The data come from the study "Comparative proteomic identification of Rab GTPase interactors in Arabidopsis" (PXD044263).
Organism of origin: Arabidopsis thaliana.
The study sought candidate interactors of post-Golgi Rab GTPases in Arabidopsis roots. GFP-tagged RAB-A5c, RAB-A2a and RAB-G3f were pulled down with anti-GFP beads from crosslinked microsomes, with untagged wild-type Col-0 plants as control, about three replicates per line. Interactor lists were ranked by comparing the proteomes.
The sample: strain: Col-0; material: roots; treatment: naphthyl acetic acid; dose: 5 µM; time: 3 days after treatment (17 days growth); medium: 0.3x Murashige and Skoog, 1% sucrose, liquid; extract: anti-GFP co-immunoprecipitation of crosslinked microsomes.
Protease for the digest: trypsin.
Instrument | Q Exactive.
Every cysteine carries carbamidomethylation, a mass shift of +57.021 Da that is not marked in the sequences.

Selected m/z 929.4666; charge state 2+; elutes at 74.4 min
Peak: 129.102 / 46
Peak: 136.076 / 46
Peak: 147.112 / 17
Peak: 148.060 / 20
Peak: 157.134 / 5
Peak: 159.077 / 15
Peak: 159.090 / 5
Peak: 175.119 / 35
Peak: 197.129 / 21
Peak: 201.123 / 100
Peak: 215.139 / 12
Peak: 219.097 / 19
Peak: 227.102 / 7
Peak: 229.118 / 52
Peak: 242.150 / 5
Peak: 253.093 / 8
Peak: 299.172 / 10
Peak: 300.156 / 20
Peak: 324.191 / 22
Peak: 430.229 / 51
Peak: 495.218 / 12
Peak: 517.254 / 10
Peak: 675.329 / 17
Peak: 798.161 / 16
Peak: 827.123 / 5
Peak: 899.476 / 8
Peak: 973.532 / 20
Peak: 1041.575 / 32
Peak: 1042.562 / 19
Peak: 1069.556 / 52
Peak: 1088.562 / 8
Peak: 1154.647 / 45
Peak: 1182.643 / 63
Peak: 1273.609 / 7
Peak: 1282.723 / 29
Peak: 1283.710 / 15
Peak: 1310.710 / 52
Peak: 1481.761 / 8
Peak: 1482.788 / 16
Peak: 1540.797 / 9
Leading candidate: DIASQIRDGLLQGNSAAE [99%]
Modified residues: none | Matched intensity: 50% | Cleavages seen: 9 of 17 | From protein: Hypersensitive-induced response protein 2 (HIR2, Q9CAR7)
Interpreted peaks: 201.123 is a2; 1182.643 is b11; 1069.556 is b10; 229.118 is b2; 1310.710 is b12; 1154.647 is a11; 148.060 is y1; 300.156 is b3; 219.097 is y2; 159.077 is internal-AS; 299.172 is internal-LQG; 1540.797 is y15-18; 899.476 is b8; 1481.761 is b14; 242.150 is internal-QI